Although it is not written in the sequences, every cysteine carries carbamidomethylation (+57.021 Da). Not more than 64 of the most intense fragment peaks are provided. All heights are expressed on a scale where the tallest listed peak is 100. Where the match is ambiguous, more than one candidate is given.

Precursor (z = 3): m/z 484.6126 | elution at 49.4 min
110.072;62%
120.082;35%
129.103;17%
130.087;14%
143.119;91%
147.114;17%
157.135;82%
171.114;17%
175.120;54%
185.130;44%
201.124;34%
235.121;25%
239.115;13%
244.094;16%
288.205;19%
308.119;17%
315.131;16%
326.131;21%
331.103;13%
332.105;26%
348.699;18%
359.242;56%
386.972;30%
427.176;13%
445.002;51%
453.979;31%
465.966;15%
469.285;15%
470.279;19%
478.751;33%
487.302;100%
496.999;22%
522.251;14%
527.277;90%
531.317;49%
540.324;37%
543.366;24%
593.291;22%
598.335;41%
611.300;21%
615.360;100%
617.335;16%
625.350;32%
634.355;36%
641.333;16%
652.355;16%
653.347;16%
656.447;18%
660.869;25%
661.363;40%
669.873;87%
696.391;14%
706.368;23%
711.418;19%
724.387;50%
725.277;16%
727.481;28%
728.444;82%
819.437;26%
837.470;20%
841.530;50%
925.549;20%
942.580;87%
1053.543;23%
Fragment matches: 175.120 (y1) | 288.205 (y2) | 359.242 (y3) | 487.302 (y4) | 615.360 (y5) | 728.444 (y6) | 841.530 (y7) | 942.580 (y8) | 540.324 (y9²⁺) | 634.355 (y11²⁺) | 669.873 (y12²⁺) | 185.130 (b2) | 611.300 (b6) | 724.387 (b7) | 837.470 (b8) | 470.279 (y4-NH3) | 598.335 (y5-NH3) | 711.418 (y6-NH3) | 925.549 (y8-NH3) | 531.317 (y9-H2O²⁺) | 625.350 (y11-H2O²⁺) | 660.869 (y12-H2O²⁺) | 661.363 (y12-NH3²⁺) | 593.291 (b6-H2O) | 706.368 (b7-H2O) | 157.135 (a2) | 696.391 (a7) | 239.115 (int HT) | 326.131 (int GMH) | 427.176 (int GMHT) | 110.072 (H immonium)
Call: LAGMHTLLQQALR (99%)
Modified residues: none
Molecular formula: C63H110N20O17S
Calculated monoisotopic mass: 1450.8079 Da
Backbone bonds with an ion: 11 of 12
Species: Homo sapiens
Residues the ladder does not order: G3-M4

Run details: The sample material stems from Homo sapiens. How were the ions fragmented? By HCD.